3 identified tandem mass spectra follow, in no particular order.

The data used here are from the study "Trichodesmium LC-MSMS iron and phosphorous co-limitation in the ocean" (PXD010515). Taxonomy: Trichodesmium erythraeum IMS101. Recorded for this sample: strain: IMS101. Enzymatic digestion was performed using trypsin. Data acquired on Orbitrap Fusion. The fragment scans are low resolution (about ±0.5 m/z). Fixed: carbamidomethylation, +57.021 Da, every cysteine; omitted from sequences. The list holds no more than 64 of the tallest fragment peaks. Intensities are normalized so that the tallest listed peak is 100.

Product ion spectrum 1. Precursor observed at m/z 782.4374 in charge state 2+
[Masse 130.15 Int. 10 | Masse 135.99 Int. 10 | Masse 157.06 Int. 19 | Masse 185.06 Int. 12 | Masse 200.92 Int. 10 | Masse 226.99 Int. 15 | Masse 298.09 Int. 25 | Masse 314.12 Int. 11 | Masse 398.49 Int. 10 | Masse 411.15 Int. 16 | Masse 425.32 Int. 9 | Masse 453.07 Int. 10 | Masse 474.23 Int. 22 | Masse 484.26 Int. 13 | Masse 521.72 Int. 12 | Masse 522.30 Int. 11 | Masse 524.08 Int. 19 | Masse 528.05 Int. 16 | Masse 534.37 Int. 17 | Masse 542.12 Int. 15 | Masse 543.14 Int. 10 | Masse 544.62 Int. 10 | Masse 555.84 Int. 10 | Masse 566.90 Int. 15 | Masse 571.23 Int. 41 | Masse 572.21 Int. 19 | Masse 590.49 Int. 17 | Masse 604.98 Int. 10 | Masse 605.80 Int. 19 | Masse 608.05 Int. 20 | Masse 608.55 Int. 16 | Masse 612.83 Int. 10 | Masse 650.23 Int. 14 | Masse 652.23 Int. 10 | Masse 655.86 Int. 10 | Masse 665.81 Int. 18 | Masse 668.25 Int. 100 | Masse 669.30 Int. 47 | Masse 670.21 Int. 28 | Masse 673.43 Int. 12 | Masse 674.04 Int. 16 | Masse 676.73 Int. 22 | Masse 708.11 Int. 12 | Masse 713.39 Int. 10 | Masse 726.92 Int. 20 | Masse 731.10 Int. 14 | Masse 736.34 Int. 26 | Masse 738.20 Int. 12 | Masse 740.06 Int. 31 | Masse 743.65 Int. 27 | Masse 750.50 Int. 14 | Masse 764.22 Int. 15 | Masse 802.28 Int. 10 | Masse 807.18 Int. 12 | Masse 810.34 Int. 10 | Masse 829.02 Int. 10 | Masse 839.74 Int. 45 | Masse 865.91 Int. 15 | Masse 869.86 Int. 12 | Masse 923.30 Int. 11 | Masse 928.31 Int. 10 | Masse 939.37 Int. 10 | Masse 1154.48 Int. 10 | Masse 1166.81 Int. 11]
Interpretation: SPILTLEAAPPPTEK
Confidence: near certain
Formula: C71H118N16O23; Taxon: Trichodesmium erythraeum; Order not shown by the fragments: S1-P2, T5-L6, P12-K15
Fragment ions:
[Masse 130.15 Int. 10 [?] | Masse 135.99 Int. 10 [?] | Masse 157.06 Int. 19 [a2] | Masse 185.06 Int. 12 [b2] | Masse 200.92 Int. 10 [?] | Masse 226.99 Int. 15 [?] | Masse 298.09 Int. 25 [b3] | Masse 314.12 Int. 11 [?] | Masse 398.49 Int. 10 [?] | Masse 411.15 Int. 16 [b4] | Masse 425.32 Int. 9 [?] | Masse 453.07 Int. 10 [?] | Masse 474.23 Int. 22 [y4] | Masse 484.26 Int. 13 [a5] | Masse 521.72 Int. 12 [?] | Masse 522.30 Int. 11 [?] | Masse 524.08 Int. 19 [?] | Masse 528.05 Int. 16 [?] | Masse 534.37 Int. 17 [?] | Masse 542.12 Int. 15 [?] | Masse 543.14 Int. 10 [?] | Masse 544.62 Int. 10 [?] | Masse 555.84 Int. 10 [?] | Masse 566.90 Int. 15 [?] | Masse 571.23 Int. 41 [y5] | Masse 572.21 Int. 19 [y5 isotope] | Masse 590.49 Int. 17 [?] | Masse 604.98 Int. 10 [?] | Masse 605.80 Int. 19 [?] | Masse 608.05 Int. 20 [?] | Masse 608.55 Int. 16 [?] | Masse 612.83 Int. 10 [?] | Masse 650.23 Int. 14 [?] | Masse 652.23 Int. 10 [?] | Masse 655.86 Int. 10 [?] | Masse 665.81 Int. 18 [?] | Masse 668.25 Int. 100 [y6] | Masse 669.30 Int. 47 [y6 isotope] | Masse 670.21 Int. 28 [?] | Masse 673.43 Int. 12 [?] | Masse 674.04 Int. 16 [?] | Masse 676.73 Int. 22 [?] | Masse 708.11 Int. 12 [?] | Masse 713.39 Int. 10 [?] | Masse 726.92 Int. 20 [?] | Masse 731.10 Int. 14 [?] | Masse 736.34 Int. 26 [b7-H2O] | Masse 738.20 Int. 12 [?] | Masse 740.06 Int. 31 [?] | Masse 743.65 Int. 27 [?] | Masse 750.50 Int. 14 [?] | Masse 764.22 Int. 15 [?] | Masse 802.28 Int. 10 [?] | Masse 807.18 Int. 12 [?] | Masse 810.34 Int. 10 [y8] | Masse 829.02 Int. 10 [?] | Masse 839.74 Int. 45 [?] | Masse 865.91 Int. 15 [?] | Masse 869.86 Int. 12 [?] | Masse 923.30 Int. 11 [?] | Masse 928.31 Int. 10 [?] | Masse 939.37 Int. 10 [y9] | Masse 1154.48 Int. 10 [?] | Masse 1166.81 Int. 11 [?]]

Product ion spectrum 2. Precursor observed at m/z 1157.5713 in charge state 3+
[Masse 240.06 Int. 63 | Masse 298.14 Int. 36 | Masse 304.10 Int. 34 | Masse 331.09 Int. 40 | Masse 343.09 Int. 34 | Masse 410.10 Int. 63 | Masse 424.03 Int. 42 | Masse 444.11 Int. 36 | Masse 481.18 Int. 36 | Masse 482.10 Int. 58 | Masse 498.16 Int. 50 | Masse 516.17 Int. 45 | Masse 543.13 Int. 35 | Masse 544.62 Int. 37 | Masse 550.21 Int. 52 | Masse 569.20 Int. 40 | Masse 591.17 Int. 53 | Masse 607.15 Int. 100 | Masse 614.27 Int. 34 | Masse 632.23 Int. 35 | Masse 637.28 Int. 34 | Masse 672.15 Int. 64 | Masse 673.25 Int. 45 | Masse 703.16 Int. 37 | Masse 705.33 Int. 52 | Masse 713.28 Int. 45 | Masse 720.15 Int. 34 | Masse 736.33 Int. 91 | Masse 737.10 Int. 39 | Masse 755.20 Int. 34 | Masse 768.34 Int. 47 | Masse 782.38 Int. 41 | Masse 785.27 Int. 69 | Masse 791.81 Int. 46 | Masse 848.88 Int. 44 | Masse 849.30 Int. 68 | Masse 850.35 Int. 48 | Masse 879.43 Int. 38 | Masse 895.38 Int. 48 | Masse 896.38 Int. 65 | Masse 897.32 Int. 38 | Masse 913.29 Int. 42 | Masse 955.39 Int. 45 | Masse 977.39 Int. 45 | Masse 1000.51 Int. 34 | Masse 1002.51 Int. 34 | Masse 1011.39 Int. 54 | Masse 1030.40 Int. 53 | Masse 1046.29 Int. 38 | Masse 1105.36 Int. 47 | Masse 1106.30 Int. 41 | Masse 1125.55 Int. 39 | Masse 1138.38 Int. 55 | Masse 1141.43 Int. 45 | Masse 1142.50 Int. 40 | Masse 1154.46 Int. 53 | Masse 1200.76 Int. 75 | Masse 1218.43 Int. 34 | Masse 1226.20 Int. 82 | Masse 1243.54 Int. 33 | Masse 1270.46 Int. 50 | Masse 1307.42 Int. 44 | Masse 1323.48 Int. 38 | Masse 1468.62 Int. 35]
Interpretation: WKEEAQQQLQAQINNLDSQLQQLEM(ox)QGQK
Confidence: very likely
Formula: C146H236N44O52S; Taxon: Trichodesmium erythraeum; Order not shown by the fragments: W1-E3, E4-L9, Q10-Q12, I13-Q19, M25-K29
Fragment ions:
[Masse 240.06 Int. 63 [?] | Masse 298.14 Int. 36 [?] | Masse 304.10 Int. 34 [?] | Masse 331.09 Int. 40 [?] | Masse 343.09 Int. 34 [?] | Masse 410.10 Int. 63 [?] | Masse 424.03 Int. 42 [?] | Masse 444.11 Int. 36 [b3] | Masse 481.18 Int. 36 [?] | Masse 482.10 Int. 58 [?] | Masse 498.16 Int. 50 [?] | Masse 516.17 Int. 45 [?] | Masse 543.13 Int. 35 [?] | Masse 544.62 Int. 37 [?] | Masse 550.21 Int. 52 [?] | Masse 569.20 Int. 40 [?] | Masse 591.17 Int. 53 [?] | Masse 607.15 Int. 100 [y5] | Masse 614.27 Int. 34 [?] | Masse 632.23 Int. 35 [?] | Masse 637.28 Int. 34 [?] | Masse 672.15 Int. 64 [?] | Masse 673.25 Int. 45 [?] | Masse 703.16 Int. 37 [?] | Masse 705.33 Int. 52 [?] | Masse 713.28 Int. 45 [?] | Masse 720.15 Int. 34 [?] | Masse 736.33 Int. 91 [y6] | Masse 737.10 Int. 39 [?] | Masse 755.20 Int. 34 [?] | Masse 768.34 Int. 47 [?] | Masse 782.38 Int. 41 [?] | Masse 785.27 Int. 69 [?] | Masse 791.81 Int. 46 [?] | Masse 848.88 Int. 44 [?] | Masse 849.30 Int. 68 [y7] | Masse 850.35 Int. 48 [?] | Masse 879.43 Int. 38 [?] | Masse 895.38 Int. 48 [?] | Masse 896.38 Int. 65 [?] | Masse 897.32 Int. 38 [?] | Masse 913.29 Int. 42 [?] | Masse 955.39 Int. 45 [?] | Masse 977.39 Int. 45 [y8] | Masse 1000.51 Int. 34 [?] | Masse 1002.51 Int. 34 [?] | Masse 1011.39 Int. 54 [?] | Masse 1030.40 Int. 53 [?] | Masse 1046.29 Int. 38 [?] | Masse 1105.36 Int. 47 [y9] | Masse 1106.30 Int. 41 [y9 isotope] | Masse 1125.55 Int. 39 [?] | Masse 1138.38 Int. 55 [?] | Masse 1141.43 Int. 45 [b9] | Masse 1142.50 Int. 40 [b9 isotope] | Masse 1154.46 Int. 53 [?] | Masse 1200.76 Int. 75 [?] | Masse 1218.43 Int. 34 [y10] | Masse 1226.20 Int. 82 [?] | Masse 1243.54 Int. 33 [?] | Masse 1270.46 Int. 50 [?] | Masse 1307.42 Int. 44 [?] | Masse 1323.48 Int. 38 [?] | Masse 1468.62 Int. 35 [b12]]

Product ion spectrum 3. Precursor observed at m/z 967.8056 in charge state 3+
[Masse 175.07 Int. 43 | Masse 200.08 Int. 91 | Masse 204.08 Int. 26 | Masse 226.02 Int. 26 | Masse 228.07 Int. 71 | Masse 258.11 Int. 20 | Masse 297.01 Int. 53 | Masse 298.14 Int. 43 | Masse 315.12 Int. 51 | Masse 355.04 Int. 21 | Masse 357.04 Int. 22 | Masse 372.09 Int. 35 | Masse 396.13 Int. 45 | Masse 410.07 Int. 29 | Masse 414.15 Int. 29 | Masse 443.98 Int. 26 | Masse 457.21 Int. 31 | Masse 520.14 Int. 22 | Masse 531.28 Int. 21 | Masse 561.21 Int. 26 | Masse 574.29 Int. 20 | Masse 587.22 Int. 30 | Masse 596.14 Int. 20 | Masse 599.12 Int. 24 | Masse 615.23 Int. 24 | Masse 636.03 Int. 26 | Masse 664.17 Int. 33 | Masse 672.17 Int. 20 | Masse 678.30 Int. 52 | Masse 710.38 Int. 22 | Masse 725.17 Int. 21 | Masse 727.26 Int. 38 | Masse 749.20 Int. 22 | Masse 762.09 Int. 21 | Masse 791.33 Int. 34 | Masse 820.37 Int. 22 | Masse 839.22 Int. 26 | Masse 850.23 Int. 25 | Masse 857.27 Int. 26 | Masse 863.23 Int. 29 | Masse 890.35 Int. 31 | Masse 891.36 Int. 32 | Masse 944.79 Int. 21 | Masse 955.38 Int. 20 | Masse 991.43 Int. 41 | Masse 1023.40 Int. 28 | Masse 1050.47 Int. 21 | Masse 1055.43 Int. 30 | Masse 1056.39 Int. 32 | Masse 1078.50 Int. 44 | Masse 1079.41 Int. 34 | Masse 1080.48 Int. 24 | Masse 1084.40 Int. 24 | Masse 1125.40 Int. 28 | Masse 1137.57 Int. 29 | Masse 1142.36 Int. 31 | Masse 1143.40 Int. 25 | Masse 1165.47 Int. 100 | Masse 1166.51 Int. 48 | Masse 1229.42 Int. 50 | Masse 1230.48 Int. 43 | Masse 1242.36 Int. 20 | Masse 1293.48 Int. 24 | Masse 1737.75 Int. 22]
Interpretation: NLSVWQENLAQFNQSSTYLM(ox)GWLR
Confidence: near certain
Formula: C130H193N35O39S; Taxon: Trichodesmium erythraeum; Order not shown by the fragments: N1-L2, W5-E7, N8-L9, A10-Q14, T17-Y18, G21-L23
Fragment ions:
[Masse 175.07 Int. 43 [y1] | Masse 200.08 Int. 91 [a2] | Masse 204.08 Int. 26 [?] | Masse 226.02 Int. 26 [?] | Masse 228.07 Int. 71 [b2] | Masse 258.11 Int. 20 [?] | Masse 297.01 Int. 53 [?] | Masse 298.14 Int. 43 [?] | Masse 315.12 Int. 51 [b3] | Masse 355.04 Int. 21 [?] | Masse 357.04 Int. 22 [?] | Masse 372.09 Int. 35 [?] | Masse 396.13 Int. 45 [b4-H2O or y6++] | Masse 410.07 Int. 29 [?] | Masse 414.15 Int. 29 [b4] | Masse 443.98 Int. 26 [?] | Masse 457.21 Int. 31 [y3-NH3] | Masse 520.14 Int. 22 [?] | Masse 531.28 Int. 21 [y4] | Masse 561.21 Int. 26 [?] | Masse 574.29 Int. 20 [?] | Masse 587.22 Int. 30 [?] | Masse 596.14 Int. 20 [?] | Masse 599.12 Int. 24 [?] | Masse 615.23 Int. 24 [y10++] | Masse 636.03 Int. 26 [?] | Masse 664.17 Int. 33 [?] | Masse 672.17 Int. 20 [?] | Masse 678.30 Int. 52 [y5] | Masse 710.38 Int. 22 [b6-H2O] | Masse 725.17 Int. 21 [?] | Masse 727.26 Int. 38 [?] | Masse 749.20 Int. 22 [?] | Masse 762.09 Int. 21 [?] | Masse 791.33 Int. 34 [y6] | Masse 820.37 Int. 22 [?] | Masse 839.22 Int. 26 [?] | Masse 850.23 Int. 25 [?] | Masse 857.27 Int. 26 [b7] | Masse 863.23 Int. 29 [?] | Masse 890.35 Int. 31 [?] | Masse 891.36 Int. 32 [?] | Masse 944.79 Int. 21 [?] | Masse 955.38 Int. 20 [?] | Masse 991.43 Int. 41 [?] | Masse 1023.40 Int. 28 [y17++] | Masse 1050.47 Int. 21 [?] | Masse 1055.43 Int. 30 [y8] | Masse 1056.39 Int. 32 [b18++] | Masse 1078.50 Int. 44 [?] | Masse 1079.41 Int. 34 [?] | Masse 1080.48 Int. 24 [?] | Masse 1084.40 Int. 24 [b9] | Masse 1125.40 Int. 28 [y9-NH3] | Masse 1137.57 Int. 29 [b10-H2O] | Masse 1142.36 Int. 31 [y9] | Masse 1143.40 Int. 25 [y9 isotope] | Masse 1165.47 Int. 100 [?] | Masse 1166.51 Int. 48 [?] | Masse 1229.42 Int. 50 [y10] | Masse 1230.48 Int. 43 [y10 isotope] | Masse 1242.36 Int. 20 [?] | Masse 1293.48 Int. 24 [?] | Masse 1737.75 Int. 22 [?]]